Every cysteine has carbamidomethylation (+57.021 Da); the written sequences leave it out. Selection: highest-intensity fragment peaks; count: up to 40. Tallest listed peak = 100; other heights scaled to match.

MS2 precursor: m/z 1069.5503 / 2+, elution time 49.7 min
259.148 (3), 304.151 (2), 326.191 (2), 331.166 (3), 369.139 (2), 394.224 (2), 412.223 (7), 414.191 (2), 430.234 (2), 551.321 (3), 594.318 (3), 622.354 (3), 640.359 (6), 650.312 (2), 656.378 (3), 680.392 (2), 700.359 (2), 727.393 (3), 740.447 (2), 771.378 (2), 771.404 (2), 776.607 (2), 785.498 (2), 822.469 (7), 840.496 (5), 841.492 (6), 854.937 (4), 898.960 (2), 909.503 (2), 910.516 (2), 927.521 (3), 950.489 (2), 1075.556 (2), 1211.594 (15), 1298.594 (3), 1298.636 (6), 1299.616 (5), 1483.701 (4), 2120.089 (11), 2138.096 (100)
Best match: VAATSPLSLSPDDLDPAAIER - 90%
Molecular formula: C92H152N24O34; Theoretical neutral mass: 2137.0903 Da; Intensity explained: 32%; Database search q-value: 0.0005; Protein match: Elongation factor Ts (tsf, B8GWS2); Position in protein: 196-216; Protein's organism: Caulobacter vibrioides; Measured neutral mass: 2137.086 Da; Peptide ends: one end was not made by the enzyme; Order not fixed by the main ion series: V1-S5, P6-L7, P11-L14, P16-R21
Annotated peaks: 331.166 AATS internal, 412.223 b5-H2O, 430.234 b5, 622.354 b7-H2O, 640.359 b7, 656.378 y6, 727.393 b8, 771.404 y7, 822.469 b9-H2O, 840.496 b9, 841.492 b9 iso1, 854.937 y16^2, 909.503 b10-H2O, 927.521 b10, 1211.594 y11, 1298.636 y12

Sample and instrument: Organism: Caulobacter vibrioides NA1000. Sample conditions: strain: NA1000; medium: PYE. Digested with trypsin. Acquisition instrument: timsTOF Pro.